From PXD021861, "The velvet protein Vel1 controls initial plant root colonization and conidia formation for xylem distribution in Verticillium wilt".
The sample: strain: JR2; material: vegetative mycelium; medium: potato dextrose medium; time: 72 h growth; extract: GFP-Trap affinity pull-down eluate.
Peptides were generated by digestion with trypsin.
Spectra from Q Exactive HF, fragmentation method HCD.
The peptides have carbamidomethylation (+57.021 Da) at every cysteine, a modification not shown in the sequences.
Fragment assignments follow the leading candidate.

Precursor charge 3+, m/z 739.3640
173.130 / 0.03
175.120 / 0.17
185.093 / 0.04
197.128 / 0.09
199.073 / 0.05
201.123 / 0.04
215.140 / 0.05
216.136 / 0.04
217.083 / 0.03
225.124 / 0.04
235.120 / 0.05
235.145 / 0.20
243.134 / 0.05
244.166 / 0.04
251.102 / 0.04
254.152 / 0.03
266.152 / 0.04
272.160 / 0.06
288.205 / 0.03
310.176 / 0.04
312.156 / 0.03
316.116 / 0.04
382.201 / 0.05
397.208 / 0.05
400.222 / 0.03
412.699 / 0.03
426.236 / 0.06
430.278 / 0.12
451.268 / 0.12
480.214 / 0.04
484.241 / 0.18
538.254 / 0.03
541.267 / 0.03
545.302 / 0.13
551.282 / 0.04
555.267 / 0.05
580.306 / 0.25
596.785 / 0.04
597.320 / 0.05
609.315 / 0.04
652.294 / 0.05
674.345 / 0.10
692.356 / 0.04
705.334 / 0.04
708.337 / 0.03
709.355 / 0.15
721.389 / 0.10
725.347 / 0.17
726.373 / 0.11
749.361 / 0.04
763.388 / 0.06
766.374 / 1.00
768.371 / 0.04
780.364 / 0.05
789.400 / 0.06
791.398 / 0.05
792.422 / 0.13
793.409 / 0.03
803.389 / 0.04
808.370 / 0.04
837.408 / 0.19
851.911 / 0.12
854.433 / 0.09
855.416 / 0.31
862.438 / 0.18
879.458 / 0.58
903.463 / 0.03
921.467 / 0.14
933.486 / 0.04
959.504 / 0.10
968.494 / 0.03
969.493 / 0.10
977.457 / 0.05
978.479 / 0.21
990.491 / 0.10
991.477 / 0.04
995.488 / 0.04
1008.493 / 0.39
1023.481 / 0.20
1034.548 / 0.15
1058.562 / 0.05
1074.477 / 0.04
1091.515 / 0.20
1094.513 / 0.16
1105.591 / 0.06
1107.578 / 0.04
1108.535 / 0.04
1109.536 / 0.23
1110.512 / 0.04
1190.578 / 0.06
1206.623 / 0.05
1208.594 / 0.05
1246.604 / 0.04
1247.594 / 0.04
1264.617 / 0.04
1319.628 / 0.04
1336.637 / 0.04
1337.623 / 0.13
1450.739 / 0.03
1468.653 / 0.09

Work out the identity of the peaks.
175.12 = y1 +R | 288.21 = y2 +L | 451.27 = y3 +Y | 580.31 = y4 +E | 709.36 = y5 +E | 766.37 = y6 +G | 879.46 = y7 +L | 1008.49 = y8 +E | 1107.58 = y9 +V | 1336.64 = y11 +DN | 217.08 = b2 +ES | 995.49 = b9 | 1109.54 = b10 +N | 555.27 = b10 2+ | 1208.59 = b11 +V | 1337.62 = b12 +E | 1450.74 = b13 +L | 990.49 = y8-H2O | 991.48 = y8-NH3 | 199.07 = b2-H2O | 312.16 = b3-H2O | 541.27 = b5-H2O | 749.36 = b7-H2O | 862.44 = b8-H2O | 977.46 = b9-H2O | 1091.52 = b10-H2O | 1190.58 = b11-H2O | 1319.63 = b12-H2O | 173.13 = SL-CO internal | 201.12 = SL internal | 215.14 = EL-CO internal | 225.12 = EL-H2O internal | 243.13 = EL internal | 316.12 = GEE internal

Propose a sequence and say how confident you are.
  ESLQTAHLDNVELGEEYLR (almost certain)

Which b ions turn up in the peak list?
b2, b9, b10, b11, b12 and b13.

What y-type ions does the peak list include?
y1, y2, y3, y4, y5, y6, y7, y8, y9 and y11.